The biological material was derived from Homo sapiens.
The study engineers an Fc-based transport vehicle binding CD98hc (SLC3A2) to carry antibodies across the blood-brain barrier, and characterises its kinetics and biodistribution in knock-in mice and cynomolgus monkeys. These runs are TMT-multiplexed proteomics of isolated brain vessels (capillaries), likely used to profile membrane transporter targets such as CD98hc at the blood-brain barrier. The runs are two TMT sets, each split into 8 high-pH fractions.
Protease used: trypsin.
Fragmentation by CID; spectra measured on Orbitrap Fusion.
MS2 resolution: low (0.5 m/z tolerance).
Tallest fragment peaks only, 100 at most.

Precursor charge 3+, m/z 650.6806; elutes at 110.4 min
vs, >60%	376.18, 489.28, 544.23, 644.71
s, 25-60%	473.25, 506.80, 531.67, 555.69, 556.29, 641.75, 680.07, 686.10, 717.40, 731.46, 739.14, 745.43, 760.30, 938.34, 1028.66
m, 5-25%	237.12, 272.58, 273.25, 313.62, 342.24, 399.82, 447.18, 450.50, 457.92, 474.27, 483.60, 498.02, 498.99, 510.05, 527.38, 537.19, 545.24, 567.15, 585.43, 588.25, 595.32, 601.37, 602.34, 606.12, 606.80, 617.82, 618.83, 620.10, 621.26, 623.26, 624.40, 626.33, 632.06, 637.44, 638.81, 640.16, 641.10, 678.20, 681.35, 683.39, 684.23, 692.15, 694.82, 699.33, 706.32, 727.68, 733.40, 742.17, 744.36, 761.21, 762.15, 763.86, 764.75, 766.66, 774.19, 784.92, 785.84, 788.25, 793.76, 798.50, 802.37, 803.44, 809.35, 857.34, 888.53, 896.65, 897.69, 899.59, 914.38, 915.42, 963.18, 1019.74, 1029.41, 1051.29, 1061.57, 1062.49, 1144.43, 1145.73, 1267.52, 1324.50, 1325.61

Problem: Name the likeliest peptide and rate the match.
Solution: [TMT6plex]-DFMSVELTDGHIK[TMT6plex]
Certainty: very likely

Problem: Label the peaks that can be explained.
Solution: 376.18 is y1 | 399.82 is y5(2+) | 450.50 is y6(2+) | 489.28 is y2 | 506.80 is y7(2+) | 595.32 is a3 | 623.26 is b3 | 626.33 is y3 | 644.71 is parent-H2O(3+) | 683.39 is y4 | 731.46 is b11(2+) | 798.50 is y5 | 803.44 is y12(2+) | 809.35 is b5 | 899.59 is y6 | 938.34 is b6 | 1051.29 is b7 | 1267.52 is b9 | 1324.50 is b10 | 1325.61 is b10 M+1

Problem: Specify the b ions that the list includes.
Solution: b3, b5, b6, b7, b9, b10 and b11.